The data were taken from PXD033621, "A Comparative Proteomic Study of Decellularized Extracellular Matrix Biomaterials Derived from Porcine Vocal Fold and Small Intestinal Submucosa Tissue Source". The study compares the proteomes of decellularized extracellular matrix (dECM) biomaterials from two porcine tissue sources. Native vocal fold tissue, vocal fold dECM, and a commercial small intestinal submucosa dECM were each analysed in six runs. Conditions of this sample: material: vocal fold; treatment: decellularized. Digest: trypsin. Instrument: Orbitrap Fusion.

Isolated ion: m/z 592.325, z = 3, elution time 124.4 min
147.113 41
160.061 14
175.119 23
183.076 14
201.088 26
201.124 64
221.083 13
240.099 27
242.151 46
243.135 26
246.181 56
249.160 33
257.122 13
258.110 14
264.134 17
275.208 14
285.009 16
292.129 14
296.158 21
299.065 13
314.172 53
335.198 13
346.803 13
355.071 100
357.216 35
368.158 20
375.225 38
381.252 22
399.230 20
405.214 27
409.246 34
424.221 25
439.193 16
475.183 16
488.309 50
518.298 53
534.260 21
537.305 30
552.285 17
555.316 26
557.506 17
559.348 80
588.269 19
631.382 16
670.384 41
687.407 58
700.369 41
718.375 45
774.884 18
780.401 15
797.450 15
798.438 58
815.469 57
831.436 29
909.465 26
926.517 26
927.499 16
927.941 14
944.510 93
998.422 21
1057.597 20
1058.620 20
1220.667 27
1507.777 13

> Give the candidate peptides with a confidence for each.
EALLQYLEQQALEVK
Reliability: 99%

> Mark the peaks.
y1 147.11; b2-H2O 183.08; b2 201.09; int. EQ-H2O 240.10; int. LQ 242.15; int. LE 243.14; y2 246.18; int. EQ 258.11; int. QY-CO 264.13; int. QY 292.13; b3-H2O 296.16; b3 314.17; y6-H2O(2+) 335.20; y3-H2O 357.22; y3 375.23; y7-H2O(2+) 399.23; int. LQY 405.21; b4-H2O 409.25; y4 488.31; int. LLQY 518.30; int. QYLE 534.26; b5-H2O 537.31; b5 555.32; y5 559.35; y6-NH3 670.38; y6 687.41; b6-H2O 700.37; b6 718.38; y7-H2O 797.45; y7-NH3 798.44; y7 815.47; y8 944.51; y9 1057.60; y10 1220.67